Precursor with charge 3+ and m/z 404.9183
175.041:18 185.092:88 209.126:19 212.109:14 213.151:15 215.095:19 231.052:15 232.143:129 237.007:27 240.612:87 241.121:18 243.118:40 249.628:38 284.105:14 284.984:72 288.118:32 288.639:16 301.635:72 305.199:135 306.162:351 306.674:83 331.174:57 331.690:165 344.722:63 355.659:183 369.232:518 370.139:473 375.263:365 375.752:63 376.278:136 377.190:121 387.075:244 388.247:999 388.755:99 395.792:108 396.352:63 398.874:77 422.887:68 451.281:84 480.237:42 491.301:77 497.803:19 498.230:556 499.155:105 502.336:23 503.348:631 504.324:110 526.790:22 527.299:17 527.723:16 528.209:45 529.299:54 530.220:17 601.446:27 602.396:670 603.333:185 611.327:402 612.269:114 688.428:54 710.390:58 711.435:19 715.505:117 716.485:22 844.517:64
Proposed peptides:
- [TMTpro]-VVVLEHGR: 98%
Modified residues: a TMTpro tag on the N-terminus
Chemical formula: C48[13C]7H94N14[15N]2O14
Monoisotopic mass: 1211.7311 Da
Intensity explained: 39%
Backbone bonds with an ion: 5 of 7
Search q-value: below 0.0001
Source protein: ABC transporter, transmembrane region:ABC transporter (KY5_7955c, A0A291QNA9)
Protein's organism: Streptomyces formicae
Order taken from the database: V1-V2, G7-R8
Peaks accounted for:
232.143	y2
498.230	y4
249.628	y4^2
611.327	y5
306.162	y5^2
710.390	y6
503.348	b2
602.396	b3
715.505	b4
844.517	b5
491.301	b6^2
480.237	y4-H2O
240.612	y4-H2O^2
376.278	a1

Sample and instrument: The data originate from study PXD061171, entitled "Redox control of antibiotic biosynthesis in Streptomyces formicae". Sampled organism(s): Streptomyces formicae. Sample conditions: material: whole-cell biomass; medium: SFM agar; time: 5 days growth. Digested with trypsin. Acquisition: CID on Orbitrap Eclipse.